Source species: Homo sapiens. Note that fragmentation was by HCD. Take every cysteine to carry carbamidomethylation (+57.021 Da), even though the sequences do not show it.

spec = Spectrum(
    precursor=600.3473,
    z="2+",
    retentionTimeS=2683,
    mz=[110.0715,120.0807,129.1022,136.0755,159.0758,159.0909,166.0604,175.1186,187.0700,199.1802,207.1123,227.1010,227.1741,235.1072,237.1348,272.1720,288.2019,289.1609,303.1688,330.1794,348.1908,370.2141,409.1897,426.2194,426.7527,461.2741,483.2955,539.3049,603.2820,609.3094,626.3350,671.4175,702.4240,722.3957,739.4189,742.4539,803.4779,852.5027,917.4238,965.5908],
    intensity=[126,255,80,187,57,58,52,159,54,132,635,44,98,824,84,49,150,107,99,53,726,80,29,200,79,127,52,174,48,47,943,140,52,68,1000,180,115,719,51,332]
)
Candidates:
1) SFLLLSLHNR, probability 99%
Mods: none
Error: -1.8 ppm
Explained intensity: 82%
Fragment annotation: 175.1186 = y1, 289.1609 = y2, 426.2194 = y3, 539.3049 = y4, 626.3350 = y5, 739.4189 = y6, 370.2141 = y6(2+), 852.5027 = y7, 426.7527 = y7(2+), 965.5908 = y8, 483.2955 = y8(2+), 235.1072 = b2, 348.1908 = b3, 461.2741 = b4, 409.1897 = y3-17, 609.3094 = y5-17, 722.3957 = y6-17, 330.1794 = b3-18, 207.1123 = a2, 199.1802 = int LL-28, 227.1741 = int LL, 110.0715 = immonium H, 120.0807 = immonium F